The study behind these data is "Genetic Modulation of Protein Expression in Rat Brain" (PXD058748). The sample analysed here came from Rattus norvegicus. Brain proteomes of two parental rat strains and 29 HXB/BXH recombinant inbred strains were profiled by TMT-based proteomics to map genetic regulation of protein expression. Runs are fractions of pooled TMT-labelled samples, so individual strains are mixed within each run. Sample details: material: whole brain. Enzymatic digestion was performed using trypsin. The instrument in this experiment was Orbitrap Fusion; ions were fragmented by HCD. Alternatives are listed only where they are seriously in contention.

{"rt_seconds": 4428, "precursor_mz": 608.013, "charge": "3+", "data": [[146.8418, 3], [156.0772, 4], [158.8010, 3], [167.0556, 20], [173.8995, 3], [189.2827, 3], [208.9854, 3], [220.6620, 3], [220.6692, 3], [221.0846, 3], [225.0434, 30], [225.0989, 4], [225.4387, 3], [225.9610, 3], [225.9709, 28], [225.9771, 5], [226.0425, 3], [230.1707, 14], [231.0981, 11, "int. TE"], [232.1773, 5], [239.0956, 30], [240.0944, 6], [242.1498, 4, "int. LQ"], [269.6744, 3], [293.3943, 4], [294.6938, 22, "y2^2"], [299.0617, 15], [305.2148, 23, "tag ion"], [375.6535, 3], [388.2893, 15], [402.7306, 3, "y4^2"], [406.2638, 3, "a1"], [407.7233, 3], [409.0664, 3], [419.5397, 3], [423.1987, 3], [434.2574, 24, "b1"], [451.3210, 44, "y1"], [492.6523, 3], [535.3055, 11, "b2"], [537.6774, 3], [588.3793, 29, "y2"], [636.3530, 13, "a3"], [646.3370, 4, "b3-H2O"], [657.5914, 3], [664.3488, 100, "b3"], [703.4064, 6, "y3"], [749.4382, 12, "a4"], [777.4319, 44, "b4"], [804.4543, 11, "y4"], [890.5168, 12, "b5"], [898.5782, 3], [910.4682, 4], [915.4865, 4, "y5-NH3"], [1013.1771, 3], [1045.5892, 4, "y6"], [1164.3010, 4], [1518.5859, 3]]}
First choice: [TMTpro]-ETEILQTDHK[TMTpro], 99%
Mods: a TMTpro tag on the N-terminus and a TMTpro tag on K10; Calculated mass: 1821.0129 Da; Matched intensity: 60%; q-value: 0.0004; Organism: Rattus norvegicus; Stretches of unproven order: none